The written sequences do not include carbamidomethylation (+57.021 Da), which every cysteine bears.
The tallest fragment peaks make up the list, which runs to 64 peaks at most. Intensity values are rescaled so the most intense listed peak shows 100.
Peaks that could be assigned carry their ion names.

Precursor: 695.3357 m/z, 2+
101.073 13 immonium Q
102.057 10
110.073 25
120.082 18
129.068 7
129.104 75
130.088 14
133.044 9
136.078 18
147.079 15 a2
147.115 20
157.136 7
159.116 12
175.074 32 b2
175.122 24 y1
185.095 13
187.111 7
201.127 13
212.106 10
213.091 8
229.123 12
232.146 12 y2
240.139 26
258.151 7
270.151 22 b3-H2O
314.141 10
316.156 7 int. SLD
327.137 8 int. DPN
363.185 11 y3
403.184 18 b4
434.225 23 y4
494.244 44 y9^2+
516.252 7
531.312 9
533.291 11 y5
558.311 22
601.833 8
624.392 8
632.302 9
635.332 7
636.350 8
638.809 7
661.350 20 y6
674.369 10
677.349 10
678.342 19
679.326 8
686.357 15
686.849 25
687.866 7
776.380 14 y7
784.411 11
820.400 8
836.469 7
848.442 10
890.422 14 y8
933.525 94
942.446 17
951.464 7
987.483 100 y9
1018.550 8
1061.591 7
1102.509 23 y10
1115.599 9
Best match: SSLDPNDQVAMGR
Match confidence: high, 99%
Modifications: none
Calculated monoisotopic mass: 1388.6354 Da
Intensity explained: 38%
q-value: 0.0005
Taxon: Homo sapiens
Measured neutral mass: 1388.657 Da
Specificity: one end was not made by the enzyme
Order taken from the database: none

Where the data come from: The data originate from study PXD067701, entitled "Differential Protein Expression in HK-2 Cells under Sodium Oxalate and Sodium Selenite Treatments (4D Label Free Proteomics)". Derived from Homo sapiens. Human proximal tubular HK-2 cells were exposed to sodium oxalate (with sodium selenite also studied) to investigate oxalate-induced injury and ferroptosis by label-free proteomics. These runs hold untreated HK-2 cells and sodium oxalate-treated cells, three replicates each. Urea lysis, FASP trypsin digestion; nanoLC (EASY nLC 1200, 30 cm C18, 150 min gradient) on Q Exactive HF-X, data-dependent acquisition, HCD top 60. Experimental condition: strain: HK-2; material: cells. Cleavage enzyme: trypsin. Fragmentation was carried out by HCD.